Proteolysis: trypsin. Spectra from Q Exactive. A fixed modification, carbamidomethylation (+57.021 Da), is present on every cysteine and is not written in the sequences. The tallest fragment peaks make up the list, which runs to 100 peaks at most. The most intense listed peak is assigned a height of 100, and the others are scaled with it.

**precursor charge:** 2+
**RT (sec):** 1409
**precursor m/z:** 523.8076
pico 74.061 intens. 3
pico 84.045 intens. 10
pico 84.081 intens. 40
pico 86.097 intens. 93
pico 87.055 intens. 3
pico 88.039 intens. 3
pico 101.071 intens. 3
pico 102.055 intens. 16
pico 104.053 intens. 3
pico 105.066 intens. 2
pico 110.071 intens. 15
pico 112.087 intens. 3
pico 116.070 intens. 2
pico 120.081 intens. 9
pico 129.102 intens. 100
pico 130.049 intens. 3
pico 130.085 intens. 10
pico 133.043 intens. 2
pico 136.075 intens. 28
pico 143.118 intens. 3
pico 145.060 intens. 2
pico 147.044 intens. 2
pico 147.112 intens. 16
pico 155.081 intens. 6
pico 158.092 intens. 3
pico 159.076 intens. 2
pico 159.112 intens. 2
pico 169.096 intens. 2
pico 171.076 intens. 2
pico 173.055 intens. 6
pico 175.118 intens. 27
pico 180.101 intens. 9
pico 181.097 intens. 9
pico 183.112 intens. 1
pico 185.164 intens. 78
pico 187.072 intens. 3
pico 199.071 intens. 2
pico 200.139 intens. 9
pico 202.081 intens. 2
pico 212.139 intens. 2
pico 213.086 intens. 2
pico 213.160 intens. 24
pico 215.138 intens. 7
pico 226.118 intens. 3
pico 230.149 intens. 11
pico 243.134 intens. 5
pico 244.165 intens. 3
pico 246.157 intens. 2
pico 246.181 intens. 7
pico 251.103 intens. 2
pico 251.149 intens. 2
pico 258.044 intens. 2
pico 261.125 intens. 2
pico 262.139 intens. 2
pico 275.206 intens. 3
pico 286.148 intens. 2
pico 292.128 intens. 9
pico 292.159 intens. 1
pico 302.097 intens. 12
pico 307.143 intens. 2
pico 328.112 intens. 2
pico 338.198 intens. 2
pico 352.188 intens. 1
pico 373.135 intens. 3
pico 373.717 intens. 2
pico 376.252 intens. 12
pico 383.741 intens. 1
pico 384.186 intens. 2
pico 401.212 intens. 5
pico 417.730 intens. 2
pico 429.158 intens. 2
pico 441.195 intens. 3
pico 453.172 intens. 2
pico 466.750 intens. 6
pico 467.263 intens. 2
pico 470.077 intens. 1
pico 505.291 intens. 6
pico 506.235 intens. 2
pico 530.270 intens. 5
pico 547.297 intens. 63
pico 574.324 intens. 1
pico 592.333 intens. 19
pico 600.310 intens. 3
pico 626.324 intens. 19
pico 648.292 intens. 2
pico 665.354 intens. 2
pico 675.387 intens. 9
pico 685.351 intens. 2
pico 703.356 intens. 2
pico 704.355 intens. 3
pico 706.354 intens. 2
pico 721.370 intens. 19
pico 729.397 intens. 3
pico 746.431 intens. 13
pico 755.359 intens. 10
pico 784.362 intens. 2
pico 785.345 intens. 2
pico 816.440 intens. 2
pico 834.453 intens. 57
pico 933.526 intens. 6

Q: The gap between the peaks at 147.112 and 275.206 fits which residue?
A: Spacing 128.094 -> lysine (K), residue mass 128.095.

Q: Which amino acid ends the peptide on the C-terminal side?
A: It is lysine (K).

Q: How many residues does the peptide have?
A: 9 residues.

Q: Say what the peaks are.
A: 147.112 y1 +K, 275.206 y2 +K, 376.252 y3 +T, 505.291 y4 +E, 592.333 y5 +S, 721.370 y6 +E, 834.453 y7 +L, 417.730 y7++, 933.526 y8 +V, 467.263 y8++, 213.160 b2 +LV, 129.102 y1-H2O, 130.085 y1-NH3, 574.324 y5-H2O, 703.356 y6-H2O, 704.355 y6-NH3, 352.188 y6-H2O++, 816.440 y7-H2O, 185.164 a2, 74.061 imm. T, 84.045 imm. E-H2O, 84.081 imm. K-NH3, 86.097 imm. L/I, 102.055 imm. E

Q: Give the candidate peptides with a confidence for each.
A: LVLESETKK
How sure: 0.99
Competing matches: -

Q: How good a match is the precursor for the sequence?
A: The calculated m/z equals 523.8082; accordingly, the error equals -1.2 ppm.